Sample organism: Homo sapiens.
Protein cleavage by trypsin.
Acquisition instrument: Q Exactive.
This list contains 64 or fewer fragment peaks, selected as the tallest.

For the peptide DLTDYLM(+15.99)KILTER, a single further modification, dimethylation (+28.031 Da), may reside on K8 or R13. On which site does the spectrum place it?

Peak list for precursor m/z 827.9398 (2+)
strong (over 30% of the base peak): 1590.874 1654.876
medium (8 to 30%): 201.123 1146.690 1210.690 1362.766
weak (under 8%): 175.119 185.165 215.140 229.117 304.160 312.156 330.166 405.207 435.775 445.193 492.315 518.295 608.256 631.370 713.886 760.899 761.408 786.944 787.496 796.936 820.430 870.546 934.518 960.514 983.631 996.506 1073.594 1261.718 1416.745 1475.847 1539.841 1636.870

Result: site K8, DLTDYLM(+15.99)K(+28.03)ILTER. The evidence from y1 at 175.119, y4 at 518.295 and y5 at 631.370 fits K8 and not R13.

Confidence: 0.90
Peak identities: y1 (175.119), a2 (201.123), b2 (229.117), y2 (304.160), b3-H2O (312.156), b3 (330.166), y3 (405.207), b4 (445.193), y4 (518.295), b5 (608.256), y5 (631.370), y11++ (713.886), y12-H2O++ (761.408), y6 (787.496), y7-CH4SO (870.546), b9-CH4SO (1073.594), y9-CH4SO (1146.690), y9 (1210.690), y10-CH4SO (1261.718), y11-CH4SO (1362.766), y12-CH4SO (1475.847), y12 (1539.841), parent (1654.876)